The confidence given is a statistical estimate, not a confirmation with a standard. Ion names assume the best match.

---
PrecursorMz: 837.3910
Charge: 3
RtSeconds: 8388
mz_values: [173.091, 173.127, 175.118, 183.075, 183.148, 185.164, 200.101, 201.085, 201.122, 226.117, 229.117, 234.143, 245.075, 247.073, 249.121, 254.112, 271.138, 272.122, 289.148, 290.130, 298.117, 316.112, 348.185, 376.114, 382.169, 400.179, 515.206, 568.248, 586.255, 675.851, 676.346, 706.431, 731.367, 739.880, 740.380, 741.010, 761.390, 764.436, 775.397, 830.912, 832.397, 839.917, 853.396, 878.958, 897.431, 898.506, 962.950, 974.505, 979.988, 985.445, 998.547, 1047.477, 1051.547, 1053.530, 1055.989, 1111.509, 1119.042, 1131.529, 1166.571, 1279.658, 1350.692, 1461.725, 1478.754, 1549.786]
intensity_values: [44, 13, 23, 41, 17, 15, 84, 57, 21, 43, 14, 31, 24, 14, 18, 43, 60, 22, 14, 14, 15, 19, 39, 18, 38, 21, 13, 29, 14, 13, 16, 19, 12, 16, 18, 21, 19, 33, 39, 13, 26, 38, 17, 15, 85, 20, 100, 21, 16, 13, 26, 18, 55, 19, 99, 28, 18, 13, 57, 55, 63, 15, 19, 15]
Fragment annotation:
mz,ion
234.143,y2
348.185,y3
764.436,y6
1051.547,y9
1166.571,y10
1279.658,y11
1350.692,y12
675.851,y12++
1478.754,y13
739.880,y13++
1549.786,y14
775.397,y14++
839.917,y15++
897.431,y16++
962.950,y17++
1055.989,y18++
201.085,b2
272.122,b3
400.179,b4
586.255,b5
1461.725,y13-NH3
731.367,y13-NH3++
830.912,y15-H2O++
1047.477,y18-NH3++
1111.509,y19-NH3++
183.075,b2-H2O
254.112,b3-H2O
382.169,b4-H2O
568.248,b5-H2O
173.091,a2
200.101,int. AQ
201.122,int. LD-CO
229.117,int. LD
245.075,int. DE
247.073,int. MD
271.138,int. AAQ
316.112,int. DEA
376.114,int. MDE
740.380,y13++ 13C
Ranked matches:
1. EAAQWMDEAQALDTADRFINSK - almost certain
Monoisotopic mass: 2509.1544 Da; Mass error: -1.3 ppm; Intensity explained: 75%; Bond coverage: 15 of 21; Protein: N-alpha-acetyltransferase 15, NatA auxiliary subunit (NAA15, A0A671YSV6); Neutral mass: 2509.151 Da

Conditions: This sample is of Sparus aurata origin. Recorded for this sample: material: skin mucus; treatment: hypoxia. The protease used was trypsin. MS used: Q Exactive.